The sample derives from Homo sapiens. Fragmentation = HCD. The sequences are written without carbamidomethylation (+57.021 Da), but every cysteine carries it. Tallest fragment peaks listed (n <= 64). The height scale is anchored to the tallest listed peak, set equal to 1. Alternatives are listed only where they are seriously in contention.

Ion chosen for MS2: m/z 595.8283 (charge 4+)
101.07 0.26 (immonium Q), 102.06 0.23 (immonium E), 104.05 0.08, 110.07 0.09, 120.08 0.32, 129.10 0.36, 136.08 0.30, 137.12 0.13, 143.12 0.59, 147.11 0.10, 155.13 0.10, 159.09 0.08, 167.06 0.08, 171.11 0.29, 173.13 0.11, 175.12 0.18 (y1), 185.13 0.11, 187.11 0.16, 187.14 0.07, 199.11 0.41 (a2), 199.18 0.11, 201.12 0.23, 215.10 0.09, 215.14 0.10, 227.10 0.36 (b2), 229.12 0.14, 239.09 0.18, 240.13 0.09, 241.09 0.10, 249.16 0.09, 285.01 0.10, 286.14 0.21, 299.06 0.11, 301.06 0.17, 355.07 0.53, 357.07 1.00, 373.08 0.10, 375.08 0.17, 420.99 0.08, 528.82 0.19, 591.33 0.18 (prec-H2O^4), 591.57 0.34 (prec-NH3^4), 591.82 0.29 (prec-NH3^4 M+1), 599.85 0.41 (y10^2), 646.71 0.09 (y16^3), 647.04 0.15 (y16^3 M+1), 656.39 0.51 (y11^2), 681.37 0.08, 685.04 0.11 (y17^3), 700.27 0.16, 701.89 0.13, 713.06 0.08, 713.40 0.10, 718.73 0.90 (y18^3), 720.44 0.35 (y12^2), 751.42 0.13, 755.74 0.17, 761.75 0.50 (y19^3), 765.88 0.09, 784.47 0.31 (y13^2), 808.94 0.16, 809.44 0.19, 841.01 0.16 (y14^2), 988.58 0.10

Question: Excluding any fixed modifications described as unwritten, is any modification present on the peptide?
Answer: None to report.

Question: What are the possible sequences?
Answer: PETDEQLQKLGVQVREELLR, 99%